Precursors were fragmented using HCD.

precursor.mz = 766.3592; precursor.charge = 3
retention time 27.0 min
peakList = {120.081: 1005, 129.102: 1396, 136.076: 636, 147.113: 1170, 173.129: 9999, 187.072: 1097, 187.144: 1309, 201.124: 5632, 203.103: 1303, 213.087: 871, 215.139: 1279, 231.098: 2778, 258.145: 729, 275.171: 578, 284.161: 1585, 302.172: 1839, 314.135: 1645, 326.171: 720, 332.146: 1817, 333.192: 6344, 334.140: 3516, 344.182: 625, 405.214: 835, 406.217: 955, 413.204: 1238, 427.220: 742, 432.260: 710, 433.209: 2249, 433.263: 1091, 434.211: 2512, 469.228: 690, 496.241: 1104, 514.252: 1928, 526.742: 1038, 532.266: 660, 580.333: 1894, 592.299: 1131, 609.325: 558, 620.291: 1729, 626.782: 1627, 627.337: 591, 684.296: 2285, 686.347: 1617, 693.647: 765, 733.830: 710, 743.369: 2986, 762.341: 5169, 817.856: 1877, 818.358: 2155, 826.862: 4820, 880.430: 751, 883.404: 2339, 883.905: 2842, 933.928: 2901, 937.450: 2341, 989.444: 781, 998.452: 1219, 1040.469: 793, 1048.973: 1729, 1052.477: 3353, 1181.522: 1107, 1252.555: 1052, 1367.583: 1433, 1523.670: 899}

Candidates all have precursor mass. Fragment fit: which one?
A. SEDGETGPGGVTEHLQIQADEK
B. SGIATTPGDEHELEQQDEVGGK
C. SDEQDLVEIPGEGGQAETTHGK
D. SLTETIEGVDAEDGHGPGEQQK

D, peptide SLTETIEGVDAEDGHGPGEQQK.

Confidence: 0.99
Annotation: y(1)-H2O (129.102); y(1) (147.113); a(2) (173.129); int EG (187.072); int LT-CO (187.144); b(2) (201.124); int TE-CO (203.103); int TE-H2O (213.087); int LT (215.139); int TE (231.098); y(2)-NH3 (258.145); y(2) (275.171); b(3)-H2O (284.161); b(3) (302.172); int TET-H2O (314.135); int LTE-H2O (326.171); int TET (332.146); int LTE (344.182); b(4)-H2O (413.204); y(9)++ (469.228); b(5)-H2O (514.252); y(10)++ (526.742); b(5) (532.266); y(12)++ (626.782); b(6)-H2O (627.337); y(13)++ (684.296); y(6) (686.347); y(14)++ (733.830); y(7) (743.369); y(15)++ (762.341); y(16)-H2O++ (817.856); y(16)-H2O++ isotope (818.358); y(16)++ (826.862); y(8) (880.430); b(18)++ (883.404); b(18)++ isotope (883.905); y(18)++ (933.928); y(9) (937.450); y(19)-H2O++ (989.444); y(19)++ (998.452); y(20)-NH3++ (1040.469); y(20)++ (1048.973); y(10) (1052.477); y(11) (1181.522); y(12) (1252.555); y(13) (1367.583); y(15) (1523.670)